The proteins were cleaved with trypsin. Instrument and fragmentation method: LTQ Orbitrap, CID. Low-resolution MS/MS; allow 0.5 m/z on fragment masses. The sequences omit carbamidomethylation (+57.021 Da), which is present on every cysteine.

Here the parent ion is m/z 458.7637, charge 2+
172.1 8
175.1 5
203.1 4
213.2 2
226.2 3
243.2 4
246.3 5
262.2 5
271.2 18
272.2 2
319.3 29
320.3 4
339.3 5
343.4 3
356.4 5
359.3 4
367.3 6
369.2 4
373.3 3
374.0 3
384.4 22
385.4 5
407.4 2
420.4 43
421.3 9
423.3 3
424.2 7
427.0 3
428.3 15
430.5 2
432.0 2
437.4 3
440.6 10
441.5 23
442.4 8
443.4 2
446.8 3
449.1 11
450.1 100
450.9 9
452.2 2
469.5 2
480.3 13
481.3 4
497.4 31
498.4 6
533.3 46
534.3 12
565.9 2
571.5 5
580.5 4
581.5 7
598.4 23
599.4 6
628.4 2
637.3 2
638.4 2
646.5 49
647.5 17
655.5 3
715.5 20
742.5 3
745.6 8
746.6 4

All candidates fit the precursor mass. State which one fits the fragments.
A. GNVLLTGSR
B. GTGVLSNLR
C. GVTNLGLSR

A

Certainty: 99%
Peaks accounted for: 172.1 b2, 175.1 y1, 243.2 a3, 262.2 y2, 271.2 b3, 319.3 y3, 367.3 b4-NH3, 384.4 b4, 385.4 b4+i, 420.4 y4, 421.3 y4+i, 450.1 parent-H2O²⁺, 480.3 b5-NH3, 481.3 b5-NH3+i, 497.4 b5, 498.4 b5+i, 533.3 y5, 534.3 y5+i, 598.4 b6, 599.4 b6+i, 628.4 y6-H2O, 637.3 b7-H2O, 646.5 y6, 647.5 y6+i, 655.5 b7, 742.5 b8, 745.6 y7, 746.6 y7+i